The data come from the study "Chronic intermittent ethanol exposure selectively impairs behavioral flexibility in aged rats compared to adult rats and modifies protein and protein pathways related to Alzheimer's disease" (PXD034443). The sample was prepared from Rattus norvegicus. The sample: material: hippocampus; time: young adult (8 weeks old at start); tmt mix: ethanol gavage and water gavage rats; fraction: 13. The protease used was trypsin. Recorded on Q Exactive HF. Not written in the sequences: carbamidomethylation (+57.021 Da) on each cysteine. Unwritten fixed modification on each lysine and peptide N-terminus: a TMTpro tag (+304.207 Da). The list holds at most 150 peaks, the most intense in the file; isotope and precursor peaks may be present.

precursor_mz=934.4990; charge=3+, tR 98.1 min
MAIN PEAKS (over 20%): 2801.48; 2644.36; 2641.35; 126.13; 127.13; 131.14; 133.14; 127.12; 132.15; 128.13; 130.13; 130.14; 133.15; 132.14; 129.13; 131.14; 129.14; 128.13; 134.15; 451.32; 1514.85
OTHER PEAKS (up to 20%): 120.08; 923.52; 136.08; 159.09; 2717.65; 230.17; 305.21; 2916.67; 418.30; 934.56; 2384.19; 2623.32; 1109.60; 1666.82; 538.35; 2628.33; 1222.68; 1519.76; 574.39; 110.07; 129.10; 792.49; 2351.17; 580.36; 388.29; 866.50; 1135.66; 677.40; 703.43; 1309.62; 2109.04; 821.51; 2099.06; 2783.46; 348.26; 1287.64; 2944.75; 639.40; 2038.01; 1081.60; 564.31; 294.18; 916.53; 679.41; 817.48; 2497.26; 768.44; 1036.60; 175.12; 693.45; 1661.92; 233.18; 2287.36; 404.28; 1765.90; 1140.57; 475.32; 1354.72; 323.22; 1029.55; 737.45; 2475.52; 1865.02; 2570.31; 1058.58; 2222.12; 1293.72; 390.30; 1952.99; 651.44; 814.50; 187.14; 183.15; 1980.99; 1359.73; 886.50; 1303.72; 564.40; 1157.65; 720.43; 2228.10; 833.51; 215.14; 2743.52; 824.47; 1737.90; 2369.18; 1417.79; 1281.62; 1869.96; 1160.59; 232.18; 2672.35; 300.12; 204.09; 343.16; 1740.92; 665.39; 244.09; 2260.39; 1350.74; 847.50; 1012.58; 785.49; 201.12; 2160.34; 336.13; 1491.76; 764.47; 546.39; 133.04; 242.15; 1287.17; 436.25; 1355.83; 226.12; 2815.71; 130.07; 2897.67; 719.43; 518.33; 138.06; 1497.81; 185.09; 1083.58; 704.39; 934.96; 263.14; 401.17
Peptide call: unknown